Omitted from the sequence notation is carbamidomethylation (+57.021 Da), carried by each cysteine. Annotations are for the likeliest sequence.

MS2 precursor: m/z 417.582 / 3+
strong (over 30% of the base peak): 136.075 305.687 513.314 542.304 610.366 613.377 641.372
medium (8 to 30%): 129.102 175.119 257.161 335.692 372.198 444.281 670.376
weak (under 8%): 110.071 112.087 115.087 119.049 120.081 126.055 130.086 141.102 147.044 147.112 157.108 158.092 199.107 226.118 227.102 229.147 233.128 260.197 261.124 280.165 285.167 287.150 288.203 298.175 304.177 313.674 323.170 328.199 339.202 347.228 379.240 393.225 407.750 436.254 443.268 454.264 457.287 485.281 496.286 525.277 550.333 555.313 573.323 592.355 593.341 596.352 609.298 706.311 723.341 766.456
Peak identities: y1 +R 175.119, y2 +L 288.203, y4 +PQ 513.314, y4^2 257.161, y5 +P 610.366, y5^2 305.687, y7 +GV 766.456, b2 +RQ 285.167, b3 +S 372.198, b4 +L 485.281, b5 +G 542.304, b6 +V 641.372, y1-H2O 157.108, y1-NH3 158.092, y4-NH3 496.286, y5-NH3 593.341, b5-NH3 525.277, a4 457.287, a6 613.377, int(PQ) 226.118, int(PPQ) 323.170, int(PQL) 339.202, int(PPQL) 436.254, immonium R-NH3 112.087
Sequence: RQSLGVPPQLR
Conf.: 99%
Molecular formula: C54H95N19O15
Calculated monoisotopic mass: 1249.7255 Da
Matched intensity: 69%
Bonds covered: 8 of 10
Measured neutral mass: 1249.724 Da
Termini: one end was not made by the enzyme
Order taken from the database: R1-Q2, P8-Q9

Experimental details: Recorded for this sample: organism: Brassica napus; material: rapeseed protein isolate; extract: alkaline extraction, acid precipitation, soluble at pH 7.2, ultrafiltration 3 kDa. The protease used was trypsin. For these measurements the instrument was Orbitrap Exploris 480 and fragmentation was done by HCD.